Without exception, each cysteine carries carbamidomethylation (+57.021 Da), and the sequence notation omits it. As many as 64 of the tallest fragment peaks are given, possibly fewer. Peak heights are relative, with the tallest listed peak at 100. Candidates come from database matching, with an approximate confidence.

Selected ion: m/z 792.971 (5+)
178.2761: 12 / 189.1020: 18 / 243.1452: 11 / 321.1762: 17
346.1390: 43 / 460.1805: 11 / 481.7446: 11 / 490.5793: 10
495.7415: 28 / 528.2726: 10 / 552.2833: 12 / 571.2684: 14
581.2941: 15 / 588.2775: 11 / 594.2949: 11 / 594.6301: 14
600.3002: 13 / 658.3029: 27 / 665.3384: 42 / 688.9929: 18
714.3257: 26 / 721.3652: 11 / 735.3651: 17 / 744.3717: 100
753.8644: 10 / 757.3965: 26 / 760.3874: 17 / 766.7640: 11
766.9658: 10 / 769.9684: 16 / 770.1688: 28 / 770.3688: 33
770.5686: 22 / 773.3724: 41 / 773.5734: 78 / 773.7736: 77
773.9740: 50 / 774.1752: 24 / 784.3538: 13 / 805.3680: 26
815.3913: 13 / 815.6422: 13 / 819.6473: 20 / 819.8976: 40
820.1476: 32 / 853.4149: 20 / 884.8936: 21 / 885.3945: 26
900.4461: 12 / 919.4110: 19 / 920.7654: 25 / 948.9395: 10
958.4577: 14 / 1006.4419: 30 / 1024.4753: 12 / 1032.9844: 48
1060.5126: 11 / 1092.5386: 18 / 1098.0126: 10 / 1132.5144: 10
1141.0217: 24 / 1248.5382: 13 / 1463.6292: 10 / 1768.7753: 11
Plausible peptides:
  S(+79.97)FENKPPAHIAASHLSEPAKPAHSQNQSNFSSYSSK (0.99)
Chemical formula: C169H255N50O59P
Monoisotopic mass: 3959.8228 Da
Cleavages seen: 16 of 35
Measured neutral mass: 3959.819 Da
Order taken from the database: S1-K5, P6-H9, A11-H14, S16-E17, P18-A19, P21-H23, S24-Q25, N26-Q27, S32-Y33, S34-K36
Fragment annotation:
  773.5734 precursor-H3PO4^5 iso1
  773.7736 precursor-H3PO4^5 iso2
  773.9740 precursor-H3PO4^5 iso3
  1032.9844 b19^2
  346.1390 b3-H3PO4
  773.3724 precursor-H3PO4^5
  1006.4419 y9
  495.7415 b9-H3PO4^2
  658.3029 y6
  885.3945 y16^2 iso1
  805.3680 y7
  920.7654 y26^3
  1141.0217 y21^2
  884.8936 y16^2
  853.4149 b8-H3PO4
  919.4110 y8
  688.9929 b19^3
  1092.5386 y31^3
  735.3651 b14-H3PO4^2
  321.1762 y3
  958.4577 y27^3
  571.2684 y5
  784.3538 b14^2
  1248.5382 y11
  1024.4753 b19-NH3^2
  552.2833 b10-H3PO4^2
  588.2775 b5-H3PO4
  1768.7753 y16
  460.1805 b4-H3PO4
  1132.5144 y21-NH3^2
  1463.6292 y13
  948.9395 b17^2

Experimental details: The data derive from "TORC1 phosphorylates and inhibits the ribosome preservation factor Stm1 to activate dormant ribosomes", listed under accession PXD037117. Species in the dataset: Saccharomyces cerevisiae and Homo sapiens. Conditions of this sample: extract: phosphopeptides (Fe(III)-IMAC enrichment). Source instrument: Orbitrap Fusion Lumos.